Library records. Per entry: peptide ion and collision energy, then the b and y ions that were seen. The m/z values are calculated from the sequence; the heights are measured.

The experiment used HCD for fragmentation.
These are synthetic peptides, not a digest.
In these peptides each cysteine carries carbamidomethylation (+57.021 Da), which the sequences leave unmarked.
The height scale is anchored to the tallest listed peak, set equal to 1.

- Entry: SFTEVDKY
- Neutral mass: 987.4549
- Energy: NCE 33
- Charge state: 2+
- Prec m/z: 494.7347
#ProductMz|Intensity|Annotation
182.081|0.90|y1
235.108|0.79|b2
310.176|0.78|y2
336.155|0.14|b3
377.685|0.05|y6++
404.198|0.04|b7++
425.203|0.66|y3
465.198|0.05|b4
524.271|0.61|y4
653.314|0.42|y5
754.362|1.00|y6
807.388|0.06|b7
901.430|0.02|y7

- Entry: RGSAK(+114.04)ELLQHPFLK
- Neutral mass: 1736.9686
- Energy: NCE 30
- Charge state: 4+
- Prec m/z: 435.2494
#ProductMz|Intensity|Annotation
147.113|0.34|y1
214.130|0.03|b2
252.663|0.40|y4++
260.197|0.21|y2
294.845|0.01|y7+++
301.162|0.16|b3
307.672|0.12|b5++
321.192|0.09|y5++
332.539|0.01|y8+++
372.199|0.63|b4
385.221|0.06|y6++
407.265|0.20|y3
428.735|0.04|b7++
441.763|0.37|y7++
456.266|0.05|y10+++
485.277|0.04|b8++
498.305|0.43|y8++
504.318|1.00|y4
531.295|0.02|b13+++
549.307|0.03|b9++
562.827|0.39|y9++
614.337|0.05|b5
617.836|0.06|b10++
641.377|0.37|y5
666.363|0.01|b11++
743.379|0.06|b6
769.436|0.25|y6
856.464|0.02|b7
882.520|0.21|y7
969.548|0.02|b8
995.604|0.03|y8
1097.606|0.02|b9

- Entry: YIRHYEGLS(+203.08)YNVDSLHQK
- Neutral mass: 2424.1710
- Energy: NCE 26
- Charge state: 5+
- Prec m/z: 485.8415
#ProductMz|Intensity|Annotation
147.113|0.11|y1
275.171|0.10|y2
306.677|0.20|y5++
364.190|0.17|y6++
367.193|0.05|b5++
412.230|0.19|y3
413.725|0.21|y7++
431.714|0.21|b6++
460.225|0.16|b7++
516.767|0.28|b8++
525.314|0.12|y4
552.278|0.69|y9++
570.315|0.13|b4
612.346|0.40|y5
727.373|1.00|y6
826.442|0.16|y7
940.485|0.04|y8
1032.526|0.05|b8

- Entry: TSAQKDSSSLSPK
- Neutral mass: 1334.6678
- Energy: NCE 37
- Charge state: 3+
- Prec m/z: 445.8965
#ProductMz|Intensity|Annotation
147.113|0.27|y1
189.087|0.19|b2
244.166|1.00|y2
331.198|0.40|y3
444.282|0.05|y4
474.753|0.08|y9++
531.314|0.14|y5
574.301|0.05|y11++
617.817|0.06|y12++
618.346|0.15|y6
631.305|0.02|b6
705.378|0.23|y7
820.405|0.41|y8
948.500|0.25|y9

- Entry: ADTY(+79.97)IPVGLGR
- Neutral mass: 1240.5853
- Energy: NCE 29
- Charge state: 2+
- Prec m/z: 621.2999
#ProductMz|Intensity|Annotation
175.119|0.01|y1
187.071|0.03|b2
232.140|0.06|y2
288.119|0.05|b3
299.687|0.01|y6++
345.224|0.01|y3
402.246|0.13|y4
501.314|0.03|y5
528.268|0.06|y9++
531.149|0.14|b4
598.367|1.00|y6
644.233|0.06|b5
711.451|0.17|y7
954.481|0.09|y8
1055.529|0.04|y9

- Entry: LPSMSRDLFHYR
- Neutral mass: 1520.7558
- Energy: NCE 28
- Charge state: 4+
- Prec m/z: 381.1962
#ProductMz|Intensity|Annotation
175.119|0.04|y1
238.124|0.06|y3++
311.658|0.02|y4++
338.182|0.07|y2
368.200|0.02|y5++
394.192|0.02|b7++
408.870|0.02|y9+++
437.880|0.20|y10+++
470.231|0.48|y11+++
475.241|0.10|y3
547.281|0.12|y8++
612.801|0.30|y9++
622.310|0.03|y4
656.317|1.00|y10++
735.394|0.03|y5
787.377|0.02|b7

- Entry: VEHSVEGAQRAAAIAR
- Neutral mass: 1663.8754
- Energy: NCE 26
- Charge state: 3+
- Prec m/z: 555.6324
#ProductMz|Intensity|Annotation
175.119|0.04|y1
229.118|0.10|b2
366.177|0.23|b3
453.209|0.08|b4
492.789|0.19|y10++
557.310|0.29|y11++
606.844|0.31|y12++
650.360|1.00|y13++
681.320|0.04|b6
718.889|0.58|y14++
783.411|0.06|y15++